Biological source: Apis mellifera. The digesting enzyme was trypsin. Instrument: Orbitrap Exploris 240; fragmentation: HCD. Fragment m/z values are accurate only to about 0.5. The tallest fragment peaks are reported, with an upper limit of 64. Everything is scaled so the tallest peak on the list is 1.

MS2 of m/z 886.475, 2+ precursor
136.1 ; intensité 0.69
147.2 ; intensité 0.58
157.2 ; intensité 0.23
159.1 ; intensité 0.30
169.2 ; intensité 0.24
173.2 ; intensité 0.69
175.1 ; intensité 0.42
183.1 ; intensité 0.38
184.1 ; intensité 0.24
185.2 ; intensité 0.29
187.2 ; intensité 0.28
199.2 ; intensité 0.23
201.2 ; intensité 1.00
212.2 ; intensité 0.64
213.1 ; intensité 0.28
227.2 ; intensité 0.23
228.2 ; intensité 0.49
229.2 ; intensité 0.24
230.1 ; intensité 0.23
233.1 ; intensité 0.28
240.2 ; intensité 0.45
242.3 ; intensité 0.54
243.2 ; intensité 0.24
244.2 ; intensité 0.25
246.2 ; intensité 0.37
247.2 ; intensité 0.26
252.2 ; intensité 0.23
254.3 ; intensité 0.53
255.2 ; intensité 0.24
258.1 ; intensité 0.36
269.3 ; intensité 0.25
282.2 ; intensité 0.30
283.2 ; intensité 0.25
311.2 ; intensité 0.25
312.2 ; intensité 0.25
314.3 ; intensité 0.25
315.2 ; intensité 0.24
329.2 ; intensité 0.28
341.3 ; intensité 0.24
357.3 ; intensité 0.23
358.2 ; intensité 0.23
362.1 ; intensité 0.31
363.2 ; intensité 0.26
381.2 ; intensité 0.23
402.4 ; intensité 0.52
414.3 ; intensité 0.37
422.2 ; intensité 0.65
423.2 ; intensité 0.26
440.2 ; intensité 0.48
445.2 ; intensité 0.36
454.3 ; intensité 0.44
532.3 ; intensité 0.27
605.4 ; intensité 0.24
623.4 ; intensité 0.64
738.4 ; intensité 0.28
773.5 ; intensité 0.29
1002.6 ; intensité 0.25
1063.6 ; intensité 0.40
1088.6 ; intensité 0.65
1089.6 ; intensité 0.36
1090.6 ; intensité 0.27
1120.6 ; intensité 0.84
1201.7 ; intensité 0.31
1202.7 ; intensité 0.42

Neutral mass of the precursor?
1770.935 Da, which is the difference m/z − 1.00728 multiplied by 2.

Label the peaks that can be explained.
147.2 = y1; 246.2 = y2; 402.4 = y4; 773.5 = y7; 1088.6 = y10; 1201.7 = y11; 201.2 = b2; 357.3 = b4; 228.2 = y2-H2O; 183.1 = b2-H2O; 282.2 = b3-H2O; 440.2 = b5-H2O; 173.2 = a2; 329.2 = a4; 1089.6 = y10 iso1

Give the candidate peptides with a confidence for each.
EAVGTLLSIDNQEGVVK
Confidence: 99%
Other candidates: none found

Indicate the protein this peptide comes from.
Transcription elongation factor SPT5 (LOC413814, A0A7M7G8V2), residues 1096 to 1112.

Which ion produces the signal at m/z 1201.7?
For m/z 1201.7, the assignment is y11: the last 11 residues (LSIDNQEGVVK), charge 1+.

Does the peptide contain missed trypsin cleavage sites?
Missed sites: 0.